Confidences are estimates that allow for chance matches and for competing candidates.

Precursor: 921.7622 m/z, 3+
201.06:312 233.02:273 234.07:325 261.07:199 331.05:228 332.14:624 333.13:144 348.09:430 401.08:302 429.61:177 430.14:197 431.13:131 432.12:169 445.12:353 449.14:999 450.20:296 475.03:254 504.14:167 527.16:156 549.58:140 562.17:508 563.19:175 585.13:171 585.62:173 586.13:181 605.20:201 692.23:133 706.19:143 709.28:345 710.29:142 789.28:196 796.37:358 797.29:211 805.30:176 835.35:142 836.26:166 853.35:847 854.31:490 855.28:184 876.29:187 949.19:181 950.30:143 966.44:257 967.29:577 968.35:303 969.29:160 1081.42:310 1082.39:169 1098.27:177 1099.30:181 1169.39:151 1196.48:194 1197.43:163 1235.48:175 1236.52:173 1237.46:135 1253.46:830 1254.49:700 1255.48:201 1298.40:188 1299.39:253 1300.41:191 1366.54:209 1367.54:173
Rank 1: M[Oxidation]IALC[Carbamidomethyl]TTC[Carbamidomethyl]MAEVIGDDLGSFITNSK (secure, 99%)
Calculated monoisotopic mass: 2762.2635 Da
Error: +0.5 ppm
Intensity explained: 71%
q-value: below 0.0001
Protein: Nitrogenase molybdenum-iron protein beta chain (nifK, O84930)
Ions assigned:
mz,ion
234.07,y2
348.09,y3
449.14,y4
562.17,y5
709.28,y6
796.37,y7
853.35,y8
966.44,y9
1081.42,y10
1196.48,y11
1253.46,y12
1366.54,y13
261.07,b2
332.14,b3
445.12,b4
605.20,b5
706.19,b6
967.29,b8
1098.27,b9
1169.39,b10
1298.40,b11
331.05,y3-NH3
432.12,y4-NH3
692.23,y6-NH3
835.35,y8-H2O
1235.48,y12-H2O
233.02,a2
450.20,y4 M+1
563.19,y5 M+1
710.29,y6 M+1
797.29,y7 M+1
854.31,y8 M+1
968.35,b8 M+1
1082.39,y10 M+1
1197.43,y11 M+1
1254.49,y12 M+1
1367.54,y13 M+1

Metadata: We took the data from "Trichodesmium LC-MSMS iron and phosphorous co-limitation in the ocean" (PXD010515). Sample origin: Trichodesmium erythraeum IMS101. Sample conditions: strain: IMS101. Proteolytic enzyme: trypsin. Instrument | Orbitrap Fusion. MS2 resolution: low (0.5 m/z tolerance).